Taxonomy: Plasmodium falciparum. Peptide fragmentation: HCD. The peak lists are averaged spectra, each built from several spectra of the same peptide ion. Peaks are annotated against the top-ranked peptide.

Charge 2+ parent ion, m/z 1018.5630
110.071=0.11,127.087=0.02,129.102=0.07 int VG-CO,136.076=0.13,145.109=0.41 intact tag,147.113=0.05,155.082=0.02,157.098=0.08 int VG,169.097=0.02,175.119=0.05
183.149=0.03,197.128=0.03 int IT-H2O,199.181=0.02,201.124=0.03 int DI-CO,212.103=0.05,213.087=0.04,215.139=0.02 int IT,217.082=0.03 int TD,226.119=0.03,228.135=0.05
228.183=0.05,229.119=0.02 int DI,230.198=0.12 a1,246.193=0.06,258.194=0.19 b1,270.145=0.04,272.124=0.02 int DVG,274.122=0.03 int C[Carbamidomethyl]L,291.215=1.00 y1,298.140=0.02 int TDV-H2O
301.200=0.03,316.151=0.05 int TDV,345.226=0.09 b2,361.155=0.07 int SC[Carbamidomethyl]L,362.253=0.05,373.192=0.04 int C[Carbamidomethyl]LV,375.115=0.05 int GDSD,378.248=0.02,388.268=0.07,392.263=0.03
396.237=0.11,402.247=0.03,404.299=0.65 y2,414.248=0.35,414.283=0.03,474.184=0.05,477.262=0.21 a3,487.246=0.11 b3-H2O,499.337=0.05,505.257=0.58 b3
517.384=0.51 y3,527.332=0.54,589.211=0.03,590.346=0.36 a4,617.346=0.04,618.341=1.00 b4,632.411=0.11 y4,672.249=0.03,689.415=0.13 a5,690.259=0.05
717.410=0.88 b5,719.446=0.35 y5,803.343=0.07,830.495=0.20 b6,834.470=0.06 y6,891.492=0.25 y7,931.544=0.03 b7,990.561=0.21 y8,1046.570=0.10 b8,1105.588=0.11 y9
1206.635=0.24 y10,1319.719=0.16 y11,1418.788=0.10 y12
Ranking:
  [iTRAQ4plex]-ISC[Carbamidomethyl]LVITDVGDSDIIK[iTRAQ4plex] - 99%
Modified residues: an iTRAQ 4-plex tag on the N-terminus, carbamidomethylation on C3 and an iTRAQ 4-plex tag on K16
Formula: C83[13C]6H154N20[15N]2O29S